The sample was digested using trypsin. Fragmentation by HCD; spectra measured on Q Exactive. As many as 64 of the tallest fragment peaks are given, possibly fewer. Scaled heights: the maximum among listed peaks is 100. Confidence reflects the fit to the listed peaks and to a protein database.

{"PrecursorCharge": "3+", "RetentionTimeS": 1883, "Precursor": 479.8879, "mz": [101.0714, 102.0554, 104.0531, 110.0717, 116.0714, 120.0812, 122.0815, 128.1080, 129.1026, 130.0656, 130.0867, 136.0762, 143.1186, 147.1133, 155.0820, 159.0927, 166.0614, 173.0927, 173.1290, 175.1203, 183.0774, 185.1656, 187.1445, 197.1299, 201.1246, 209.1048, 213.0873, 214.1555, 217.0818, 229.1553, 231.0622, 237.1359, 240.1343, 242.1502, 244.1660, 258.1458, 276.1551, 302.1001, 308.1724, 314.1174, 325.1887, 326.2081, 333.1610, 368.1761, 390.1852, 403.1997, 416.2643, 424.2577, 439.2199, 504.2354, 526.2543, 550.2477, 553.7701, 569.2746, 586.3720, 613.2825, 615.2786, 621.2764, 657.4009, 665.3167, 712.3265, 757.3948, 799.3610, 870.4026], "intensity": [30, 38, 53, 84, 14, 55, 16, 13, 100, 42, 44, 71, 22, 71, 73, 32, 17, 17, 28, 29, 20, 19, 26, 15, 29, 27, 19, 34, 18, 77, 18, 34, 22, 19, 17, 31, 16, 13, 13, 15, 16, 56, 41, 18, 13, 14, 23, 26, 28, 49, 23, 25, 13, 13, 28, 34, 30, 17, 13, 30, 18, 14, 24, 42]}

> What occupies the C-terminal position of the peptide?
Lysine (K)

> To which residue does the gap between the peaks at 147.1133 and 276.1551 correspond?
The observed gap, 129.0418, agrees with the residue mass of glutamate (E), 129.0426.

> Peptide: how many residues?
It has 12 residues.

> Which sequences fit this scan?
1. EAMVHAWSSYEK: 99%

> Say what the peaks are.
129.1026: y1-H2O
110.0717: H immonium
147.1133: y1
136.0762: Y immonium
104.0531: M immonium
504.2354: y8^2
130.0867: y1-NH3
870.4026: y7
130.0656: y2-NH3^2
102.0554: a1
613.2825: y5
237.1359: int VH
159.0927: W immonium
258.1458: y2-H2O
439.2199: y3
209.1048: int HA
550.2477: b5-H2O
799.3610: y6
526.2543: y4
183.0774: b2-H2O
368.1761: int MVH
173.0927: a2
621.2764: b6-H2O
276.1551: y2
314.1174: b3-H2O
308.1724: int VHA
553.7701: y9^2

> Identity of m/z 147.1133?
m/z 147.1133, ion y1, the last residue (K), charge 1+.

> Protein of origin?
Mannosyl-oligosaccharide 1,2-alpha-mannosidase MNS2 (MNS2, Q8H116, Arabidopsis thaliana), residues 104 to 115; the same sequence is also encoded elsewhere (other genes: 3).

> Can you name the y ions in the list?
y1, y2, y3, y4, y5, y6, y7, y8 and y9.

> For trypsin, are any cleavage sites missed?
Missed cleavages: none.